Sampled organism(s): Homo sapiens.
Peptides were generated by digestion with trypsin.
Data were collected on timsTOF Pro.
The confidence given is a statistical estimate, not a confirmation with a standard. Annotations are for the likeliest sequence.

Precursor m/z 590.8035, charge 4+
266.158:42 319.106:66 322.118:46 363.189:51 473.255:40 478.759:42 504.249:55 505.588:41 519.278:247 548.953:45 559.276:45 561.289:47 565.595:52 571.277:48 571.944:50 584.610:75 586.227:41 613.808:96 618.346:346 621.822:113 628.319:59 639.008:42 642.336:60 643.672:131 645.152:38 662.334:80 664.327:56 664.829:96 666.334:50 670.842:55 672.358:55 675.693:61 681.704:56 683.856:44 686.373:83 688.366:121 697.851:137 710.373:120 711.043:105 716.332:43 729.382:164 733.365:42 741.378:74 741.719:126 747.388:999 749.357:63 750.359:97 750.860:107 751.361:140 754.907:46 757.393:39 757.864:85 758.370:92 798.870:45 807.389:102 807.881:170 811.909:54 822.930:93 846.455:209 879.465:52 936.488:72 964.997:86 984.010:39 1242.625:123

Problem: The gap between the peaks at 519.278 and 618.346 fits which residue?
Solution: A gap of 99.068 fits valine (V), residue mass 99.068.

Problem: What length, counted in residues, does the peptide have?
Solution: It contains 22 residues.

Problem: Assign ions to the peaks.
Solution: y3 +SEK 363.19; y4 +K(fo) 519.28; y5 +V 618.35; y6 +E 747.39; y7 +V 846.46; y12 1242.63; y12++ 621.82; y15++ +HHK 822.93; y15+++ 548.95; y16++ +I 879.47; y17++ +N 936.49; y18++ +G 965.00; y18+++ 643.67; y20+++ +SL 710.37; y21+++ +G 729.38; b3 +C(pam)GS 319.11; b7 716.33; b15++ 757.86; b15+++ 505.59; b16++ +V 807.39; y8-H2O++ 478.76; b6-NH3 586.23; b15-NH3++ 749.36; b15++ M+1 758.37

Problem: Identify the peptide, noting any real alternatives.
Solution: C(pam)GSLGNIHHKPGGGQVEVK(fo)SEK
Est. probability: 0.85
Alternatives: C(pam)GSLGNIHHKPGGGQVEVKS(fo)EK (0.05)
The site of the modification is ambiguous.

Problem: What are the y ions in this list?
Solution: y3, y4, y5, y6, y7, y12, y15, y16, y17, y18, y20 and y21.

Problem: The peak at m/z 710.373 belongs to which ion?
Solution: The signal at m/z 710.373 is annotated y20+++: the last 20 residues (SLGNIHHKPGGGQVEVKSEK), charge 3+.

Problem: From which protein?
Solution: Microtubule-associated protein tau (MAPT, P10636), residues 639 to 660.

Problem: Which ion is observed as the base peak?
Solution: The peak at m/z 747.388 is y6: the last 6 residues (EVKSEK), charge 1+.